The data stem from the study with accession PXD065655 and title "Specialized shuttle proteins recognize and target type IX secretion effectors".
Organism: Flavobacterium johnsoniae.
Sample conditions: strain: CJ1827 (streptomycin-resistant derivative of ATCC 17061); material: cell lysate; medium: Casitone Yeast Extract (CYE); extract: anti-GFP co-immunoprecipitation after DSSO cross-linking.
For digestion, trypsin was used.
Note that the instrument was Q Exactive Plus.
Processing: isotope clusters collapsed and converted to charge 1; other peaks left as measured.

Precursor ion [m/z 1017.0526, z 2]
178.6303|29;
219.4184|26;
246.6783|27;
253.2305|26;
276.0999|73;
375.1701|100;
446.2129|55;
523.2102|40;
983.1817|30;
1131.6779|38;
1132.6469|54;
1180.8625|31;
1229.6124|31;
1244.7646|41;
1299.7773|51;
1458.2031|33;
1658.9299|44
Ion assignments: 1131.6779 y11+ | 1244.7646 y12+ +L | 1658.9299 y17+ | 276.0999 b2+ +M(ox)Q | 375.1701 b3+ +V | 446.2129 b4+ +A
Peptide call: M(ox)QVAASNALSEVVVTSLGIK, probability 90%
Modified residues: oxidation on M1
Molecular formula: C87H153N23O30S
Precursor mass error: +1.6 ppm
Share of listed intensity explained: 48%
Bonds covered: 5 of 19
From protein: SusC-like TonB-dependent receptor (Fjoh_4559, A5FB67)
Taxon: Flavobacterium johnsoniae
Precursor neutral mass: 2032.091 Da
Order not shown by the fragments: M1-Q2, A5-A8, S10-K20